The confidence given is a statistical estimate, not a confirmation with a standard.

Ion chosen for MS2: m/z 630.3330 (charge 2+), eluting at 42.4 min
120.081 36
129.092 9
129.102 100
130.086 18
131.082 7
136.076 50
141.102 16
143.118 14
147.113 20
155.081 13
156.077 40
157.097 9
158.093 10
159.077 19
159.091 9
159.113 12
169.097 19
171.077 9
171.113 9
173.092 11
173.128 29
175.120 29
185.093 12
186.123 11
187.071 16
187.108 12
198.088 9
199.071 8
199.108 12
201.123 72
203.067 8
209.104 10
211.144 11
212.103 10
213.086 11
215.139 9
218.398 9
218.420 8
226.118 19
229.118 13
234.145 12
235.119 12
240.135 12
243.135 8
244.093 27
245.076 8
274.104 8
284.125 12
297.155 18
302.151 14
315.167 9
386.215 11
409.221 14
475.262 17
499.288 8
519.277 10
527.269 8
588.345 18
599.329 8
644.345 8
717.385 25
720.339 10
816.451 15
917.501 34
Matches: {"ADGVTVELAASAR": "firm, 99%"}
Theoretical neutral mass: 1258.6517 Da
Precursor error: -0.2 ppm
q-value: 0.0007
Termini: one end was not made by the enzyme
Residues the ladder does not order: A1-D2, A9-A12
Fragment assignments: y9 at 917.50, y1 at 175.12, b3 at 244.09, y7 at 717.39, a2 at 159.08, y6 at 588.35, y5 at 475.26, b2 at 187.07, y8 at 816.45, y4-H2O at 386.22, y1-NH3 at 158.09

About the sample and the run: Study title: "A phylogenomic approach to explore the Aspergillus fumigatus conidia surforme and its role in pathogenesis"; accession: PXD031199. For digestion, trypsin was used. Acquisition was done on Q Exactive HF.